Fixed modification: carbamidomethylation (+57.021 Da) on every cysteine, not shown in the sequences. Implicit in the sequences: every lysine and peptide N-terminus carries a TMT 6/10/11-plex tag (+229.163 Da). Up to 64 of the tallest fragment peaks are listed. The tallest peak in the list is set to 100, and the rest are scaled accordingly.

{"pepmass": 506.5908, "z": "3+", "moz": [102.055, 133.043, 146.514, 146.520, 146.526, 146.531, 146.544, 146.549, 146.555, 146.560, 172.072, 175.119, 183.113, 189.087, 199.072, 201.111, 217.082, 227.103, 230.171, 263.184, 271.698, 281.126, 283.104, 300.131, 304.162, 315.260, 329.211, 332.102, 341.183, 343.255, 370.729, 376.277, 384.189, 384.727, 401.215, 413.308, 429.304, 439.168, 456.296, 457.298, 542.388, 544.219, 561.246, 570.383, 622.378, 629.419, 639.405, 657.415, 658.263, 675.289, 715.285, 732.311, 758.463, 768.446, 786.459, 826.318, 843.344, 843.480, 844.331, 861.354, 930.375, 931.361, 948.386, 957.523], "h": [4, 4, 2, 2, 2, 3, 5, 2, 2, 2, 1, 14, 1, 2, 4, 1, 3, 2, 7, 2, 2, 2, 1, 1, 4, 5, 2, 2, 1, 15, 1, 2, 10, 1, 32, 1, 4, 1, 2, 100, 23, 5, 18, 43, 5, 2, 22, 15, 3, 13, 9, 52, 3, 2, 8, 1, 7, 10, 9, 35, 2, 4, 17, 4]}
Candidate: INISEGNCPER, probability 99%
Mods: only the fixed ones
Chemical formula: C59[13C]4H105N18[15N]O22S
Mass error: -0.1 ppm
Cleavages seen: 10 of 10
Measured neutral mass: 1516.751 Da
Peak annotations:
m/z 102.06: imm. E
m/z 133.04: imm. C(cam)
m/z 172.07: int GN
m/z 175.12: y1+
m/z 189.09: int SE-CO
m/z 199.07: int SE-H2O
m/z 201.11: y3++
m/z 217.08: int SE
m/z 227.10: int PE
m/z 230.17: cleaved tag
m/z 281.13: y4++
m/z 304.16: y2+
m/z 315.26: a1+
m/z 332.10: int GNC
m/z 343.26: b1+
m/z 384.19: y3-NH3+
m/z 401.22: y3+
m/z 429.30: a2+
m/z 457.30: b2+
m/z 542.39: a3+
m/z 544.22: y4-NH3+
m/z 561.25: y4+
m/z 570.38: b3+
m/z 629.42: a4+
m/z 639.41: b4-H2O+
m/z 657.42: b4+
m/z 658.26: y5-NH3+
m/z 675.29: y5+
m/z 715.29: y6-NH3+
m/z 732.31: y6+
m/z 758.46: a5+
m/z 768.45: b5-H2O+
m/z 786.46: b5+
m/z 843.34: y7-H2O+
m/z 843.48: b6+
m/z 844.33: y7-NH3+
m/z 861.35: y7+
m/z 930.38: y8-H2O+
m/z 931.36: y8-NH3+
m/z 948.39: y8+
m/z 957.52: b7+

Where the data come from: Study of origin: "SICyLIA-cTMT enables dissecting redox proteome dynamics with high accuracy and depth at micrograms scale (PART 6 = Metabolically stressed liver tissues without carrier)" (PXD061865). The sample analysed here came from Mus musculus. This study develops SICyLIA-TMT, which labels reduced and reversibly oxidized cysteines with light and heavy iodoacetamide and multiplexes samples with TMT, to quantify cysteine oxidation and protein levels together. This part measures liver tissue from leptin-deficient obese ob/ob mice and lean wild-type mice without a carrier channel, with all samples mixed in one TMT set. Recorded for this sample: strain: C57BL/6J background; material: liver; tmt channels: wild type and ob/ob mouse livers. Digestion enzyme: trypsin. Spectra were acquired on Orbitrap Fusion Lumos. Where isotope peaks gave a fragment's charge, it was converted to its singly charged m/z.